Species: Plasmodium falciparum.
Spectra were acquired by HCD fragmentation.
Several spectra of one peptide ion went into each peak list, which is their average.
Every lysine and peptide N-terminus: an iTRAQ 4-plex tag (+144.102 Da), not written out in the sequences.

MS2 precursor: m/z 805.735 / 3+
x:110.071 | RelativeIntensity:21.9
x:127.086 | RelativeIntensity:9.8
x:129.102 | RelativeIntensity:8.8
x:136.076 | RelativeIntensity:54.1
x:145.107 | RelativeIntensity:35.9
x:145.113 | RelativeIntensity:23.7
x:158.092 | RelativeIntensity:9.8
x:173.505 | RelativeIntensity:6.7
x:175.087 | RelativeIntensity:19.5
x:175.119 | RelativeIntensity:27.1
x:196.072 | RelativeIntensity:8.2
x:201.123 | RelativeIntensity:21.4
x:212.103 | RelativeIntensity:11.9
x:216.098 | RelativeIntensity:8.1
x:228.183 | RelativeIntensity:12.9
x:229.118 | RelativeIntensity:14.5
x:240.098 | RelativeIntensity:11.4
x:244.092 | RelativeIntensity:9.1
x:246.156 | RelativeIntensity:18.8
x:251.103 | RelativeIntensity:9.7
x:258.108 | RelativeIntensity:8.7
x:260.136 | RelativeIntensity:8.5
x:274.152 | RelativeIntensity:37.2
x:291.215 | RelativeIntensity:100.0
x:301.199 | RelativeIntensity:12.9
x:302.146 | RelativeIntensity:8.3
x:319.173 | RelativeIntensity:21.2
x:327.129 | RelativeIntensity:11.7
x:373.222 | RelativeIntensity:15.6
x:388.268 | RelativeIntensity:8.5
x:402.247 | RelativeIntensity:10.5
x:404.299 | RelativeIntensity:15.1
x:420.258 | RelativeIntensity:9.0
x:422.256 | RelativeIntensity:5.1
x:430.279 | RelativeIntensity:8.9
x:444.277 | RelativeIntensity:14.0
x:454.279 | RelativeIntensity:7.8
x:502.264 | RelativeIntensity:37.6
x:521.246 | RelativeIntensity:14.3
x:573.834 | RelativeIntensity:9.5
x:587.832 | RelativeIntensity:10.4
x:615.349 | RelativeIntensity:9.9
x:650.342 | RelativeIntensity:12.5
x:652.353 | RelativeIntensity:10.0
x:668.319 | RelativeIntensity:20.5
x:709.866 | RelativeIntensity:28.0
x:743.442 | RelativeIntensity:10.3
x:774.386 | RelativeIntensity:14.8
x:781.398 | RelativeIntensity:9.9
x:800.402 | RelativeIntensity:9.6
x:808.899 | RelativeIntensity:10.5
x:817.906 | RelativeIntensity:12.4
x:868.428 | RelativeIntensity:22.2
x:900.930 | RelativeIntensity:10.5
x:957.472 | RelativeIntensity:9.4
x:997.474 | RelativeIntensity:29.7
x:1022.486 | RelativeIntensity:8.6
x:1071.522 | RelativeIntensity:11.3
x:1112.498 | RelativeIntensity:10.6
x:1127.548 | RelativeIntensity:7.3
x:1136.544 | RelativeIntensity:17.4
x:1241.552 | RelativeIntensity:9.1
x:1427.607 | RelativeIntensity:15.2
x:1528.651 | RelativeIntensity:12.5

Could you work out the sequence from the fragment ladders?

The precursor ion (m/z 805.735, charge 3+) has a neutral mass of 2414.183 Da.

Beginning at water plus a proton (19.018), read the y ions from the C-terminus:
y1 175.119: +156.101 = R
y3 319.173: +144.054 = perhaps G + S (order unknown)
y ion 521.246: +202.073 = perhaps A + M, or C + V, or D + S (order unknown)
y ion 668.319: +147.073 = F
y ion 781.398: +113.079 = L/I
y ion 868.428: +87.030 = S
y ion 997.474: +129.046 = E
y ion 1112.498: +115.024 = D
y ion 1241.552: +129.054 = E
y ion 1427.607: +186.055 = perhaps A + D, or E + G (order unknown)
y ion 1528.651: +101.044 = T
What remains between the final y ion and the whole peptide (MH+)? 886.54 = an unresolved gap

b ions in order from the N-terminus, measured from a proton (1.007):
b1 274.152: +273.145 = E with the terminal +144.10
b2 373.222: +99.070 = V
b3 502.264: +129.042 = E
b4 615.349: +113.085 = L/I

Between the cleavages of b 615.349 and y 1528.651, by the precursor mass: 272.20 = K(+144.10)

That gives EVELKT[186.055 Da]EDESLF[202.073 Da][144.054 Da]R; these steps do not settle the rest. Each L may be isoleucine.

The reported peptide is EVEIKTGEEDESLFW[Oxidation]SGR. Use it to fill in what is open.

186.055 Da is GE, whose residues add up to 186.064.
202.073 Da is W[Oxidation], whose residues add up to 202.074.
144.054 Da is SG, whose residues add up to 144.053.
Calculated mass 2414.185 Da; observed 2414.183 Da.

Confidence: 99%
Peak identities: 145.107 -> cleaved tag; 158.092 -> y1-NH3; 175.119 -> y1; 201.123 -> int(SL); 229.118 -> int(VE); 246.156 -> a1; 274.152 -> b1; 302.146 -> y3-NH3; 319.173 -> y3; 373.222 -> b2; 444.277 -> b5++; 502.264 -> b3; 521.246 -> y4; 587.832 -> b8++; 615.349 -> b4; 652.353 -> b9++; 668.319 -> y5; 709.866 -> b10++; 774.386 -> b11++; 781.398 -> y6; 808.899 -> b12-H2O++; 817.906 -> b12++; 868.428 -> y7; 900.930 -> y14++; 957.472 -> y15++; 997.474 -> y8; 1071.522 -> y17++; 1112.498 -> y9; 1241.552 -> y10; 1427.607 -> y12; 1528.651 -> y13